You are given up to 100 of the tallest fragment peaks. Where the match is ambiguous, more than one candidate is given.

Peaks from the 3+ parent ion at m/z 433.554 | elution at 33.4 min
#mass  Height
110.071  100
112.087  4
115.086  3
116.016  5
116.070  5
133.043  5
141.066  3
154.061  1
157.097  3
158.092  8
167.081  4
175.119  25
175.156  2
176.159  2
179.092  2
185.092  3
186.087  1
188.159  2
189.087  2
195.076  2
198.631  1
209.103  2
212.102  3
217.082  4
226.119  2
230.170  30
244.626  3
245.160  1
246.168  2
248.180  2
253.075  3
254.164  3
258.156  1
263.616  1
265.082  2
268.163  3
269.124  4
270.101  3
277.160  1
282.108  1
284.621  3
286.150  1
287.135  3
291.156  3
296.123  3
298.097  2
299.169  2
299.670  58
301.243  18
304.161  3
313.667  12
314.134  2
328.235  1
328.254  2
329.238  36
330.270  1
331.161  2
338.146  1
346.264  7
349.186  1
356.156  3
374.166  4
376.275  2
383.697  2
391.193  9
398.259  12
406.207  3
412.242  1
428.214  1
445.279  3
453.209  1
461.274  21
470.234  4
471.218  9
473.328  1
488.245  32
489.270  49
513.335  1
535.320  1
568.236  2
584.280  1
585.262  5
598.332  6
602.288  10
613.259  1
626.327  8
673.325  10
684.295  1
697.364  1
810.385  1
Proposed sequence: (+229.16)-VC(+57.02)HANPSER (0.99)
Mods: a TMT 6/10/11-plex tag on the N-terminus and carbamidomethylation on C2; Molecular formula: C50[13C]4H88N17[15N]O17S; Monoisotopic mass: 1297.6400 Da; Intensity explained: 73%; Cleavages seen: 8 of 8; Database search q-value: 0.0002; Protein match: Coatomer subunit beta (COPB1, P53618); Species: Homo sapiens; Measured neutral mass: 1297.640 Da
Marked peaks: immonium H (110.07) | b2 (489.27) | b1 (329.24) | y4 (488.25) | cleaved tag (230.17) | y1 (175.12) | a2 (461.27) | a1 (301.24) | b3++ (313.67) | y5 (602.29) | y6 (673.33) | y4-NH3 (471.22) | y3 (391.19) | b3 (626.33) | y1-NH3 (158.09) | a3 (598.33) | y5-NH3 (585.26) | immonium C(cam) (133.04) | y4-H2O (470.23) | int(SE) (217.08) | y3-NH3 (374.17) | immonium R-NH3 (112.09) | int(PS-H2O) (167.08) | int(C(+57.02)H-CO) (270.10) | y2 (304.16) | int(PS-CO) (157.10) | int(PSE-H2O) (296.12) | int(PS) (185.09) | y4++ (244.63) | b5++ (406.21) | y2-NH3 (287.14) | int(NP) (212.10) | int(C(+57.02)H) (298.10) | int(SE-CO) (189.09) | int(HA) (209.10) | int(PSE) (314.13) | y2-H2O (286.15) | b4++ (349.19) | y7 (810.39) | int(AN) (186.09) | y5-H2O (584.28) | b4 (697.36)

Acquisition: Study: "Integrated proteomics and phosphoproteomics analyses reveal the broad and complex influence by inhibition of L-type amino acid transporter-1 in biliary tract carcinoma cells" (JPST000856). The sample material stems from Homo sapiens. The enzyme used for digestion was trypsin. Spectrometer: Q Exactive.